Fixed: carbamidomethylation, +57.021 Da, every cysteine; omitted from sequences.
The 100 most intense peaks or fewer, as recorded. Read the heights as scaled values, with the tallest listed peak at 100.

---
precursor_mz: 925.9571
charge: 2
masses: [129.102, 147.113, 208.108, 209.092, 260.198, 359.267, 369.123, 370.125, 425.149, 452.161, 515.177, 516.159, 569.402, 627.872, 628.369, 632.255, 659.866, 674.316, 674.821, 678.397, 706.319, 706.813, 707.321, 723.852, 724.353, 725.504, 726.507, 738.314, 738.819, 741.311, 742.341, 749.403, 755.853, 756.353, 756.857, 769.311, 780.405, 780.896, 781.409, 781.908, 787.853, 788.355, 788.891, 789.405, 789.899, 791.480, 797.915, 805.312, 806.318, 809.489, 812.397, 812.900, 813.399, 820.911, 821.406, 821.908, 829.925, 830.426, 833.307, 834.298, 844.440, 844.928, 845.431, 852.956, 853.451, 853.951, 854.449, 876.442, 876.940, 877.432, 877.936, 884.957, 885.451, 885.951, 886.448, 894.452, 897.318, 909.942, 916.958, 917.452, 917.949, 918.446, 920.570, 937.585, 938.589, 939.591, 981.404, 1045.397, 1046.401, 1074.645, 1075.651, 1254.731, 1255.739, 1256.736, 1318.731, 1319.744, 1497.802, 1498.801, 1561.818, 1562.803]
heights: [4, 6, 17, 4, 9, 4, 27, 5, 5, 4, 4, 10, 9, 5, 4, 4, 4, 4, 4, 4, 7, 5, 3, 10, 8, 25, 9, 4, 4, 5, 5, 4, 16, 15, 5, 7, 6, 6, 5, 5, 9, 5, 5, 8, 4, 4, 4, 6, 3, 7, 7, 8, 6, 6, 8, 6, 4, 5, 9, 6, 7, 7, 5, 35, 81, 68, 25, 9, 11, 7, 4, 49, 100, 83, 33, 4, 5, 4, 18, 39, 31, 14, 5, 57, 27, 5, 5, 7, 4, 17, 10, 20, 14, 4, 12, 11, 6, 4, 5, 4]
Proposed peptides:
- QPCM(+15.99)PM(+15.99)HPDRPLVIK 0.99
Modified residues: oxidation on M4 and oxidation on M6
Chemical formula: C79H131N23O22S3
Mass error: -0.3 ppm
Matched intensity: 36%
Observed mass: 1849.900 Da
Stretches of unproven order: Q1-M4, P5-M6, P8-D9, P11-L12
Fragment matches: y1-18 at 129.102 | y1 at 147.113 | b2-18 at 208.108 | b2-17 at 209.092 | y2 at 260.198 | y3 at 359.267 | b3-17 at 369.123 | b3-17 iso1 at 370.125 | b4-18 at 515.177 | b4-17 at 516.159 | y5 at 569.402 | y11-64^2+ at 627.872 | y11-64^2+ iso1 at 628.369 | y11^2+ at 659.866 | internal-PDRPLV at 678.397 | y6 at 725.504 | y6 iso1 at 726.507 | b12-17^2+ at 738.314 | b12-17^2+ iso1 at 738.819 | b13-17^2+ at 787.853 | b13-17^2+ iso1 at 788.355 | parent-18^2+ at 916.958 | parent-17^2+ at 917.452 | parent-17^2+ iso1 at 917.949 | parent-17^2+ iso2 at 918.446 | y8 at 937.585 | y8 iso1 at 938.589 | y8 iso2 at 939.591 | y9 at 1074.645 | y9 iso1 at 1075.651 | y11-64 at 1254.731 | y11-64 iso1 at 1255.739 | y11-64 iso2 at 1256.736 | y11 at 1318.731 | y11 iso1 at 1319.744 | y13-64 at 1561.818 | y13-64 iso1 at 1562.803

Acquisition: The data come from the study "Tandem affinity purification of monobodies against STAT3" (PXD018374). Organism of origin: Homo sapiens. Instrument | Q Exactive.